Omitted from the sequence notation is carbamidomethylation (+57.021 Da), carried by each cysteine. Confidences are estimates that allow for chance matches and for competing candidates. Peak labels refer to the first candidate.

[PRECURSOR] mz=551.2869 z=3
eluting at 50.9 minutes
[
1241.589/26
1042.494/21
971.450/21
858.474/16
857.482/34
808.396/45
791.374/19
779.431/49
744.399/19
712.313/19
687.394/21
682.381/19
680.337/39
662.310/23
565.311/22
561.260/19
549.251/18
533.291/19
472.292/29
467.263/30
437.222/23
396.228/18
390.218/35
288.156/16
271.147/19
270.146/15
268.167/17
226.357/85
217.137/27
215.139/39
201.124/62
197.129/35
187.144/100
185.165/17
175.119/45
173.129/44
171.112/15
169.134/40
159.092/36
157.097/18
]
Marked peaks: 175.119 [y1], 565.311 [y4], 680.337 [y5], 808.396 [y6], 971.450 [y7], 1042.494 [y8], 1241.589 [y10], 215.139 [b2], 791.374 [y6-17], 197.129 [b2-18], 187.144 [a2], 268.167 [internal-PVA], 467.263 [internal-PVAQA]
What it could be:
- TLPVAQAYQDNLYR | 0.99
Modified residues: none
Error: +1.4 ppm
Matched intensity: 38%
Observed mass: 1650.839 Da

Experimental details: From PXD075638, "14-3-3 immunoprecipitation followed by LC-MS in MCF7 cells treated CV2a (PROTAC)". Derived from Homo sapiens. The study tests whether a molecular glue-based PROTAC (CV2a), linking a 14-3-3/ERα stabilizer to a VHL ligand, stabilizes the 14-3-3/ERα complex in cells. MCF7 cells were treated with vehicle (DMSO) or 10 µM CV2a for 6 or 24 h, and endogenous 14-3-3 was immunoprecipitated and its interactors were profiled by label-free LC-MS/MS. Sample details: strain: MCF7; material: cells; extract: pan-14-3-3 immunoprecipitation. The digestion used trypsin. Acquisition: HCD on Orbitrap Exploris 480.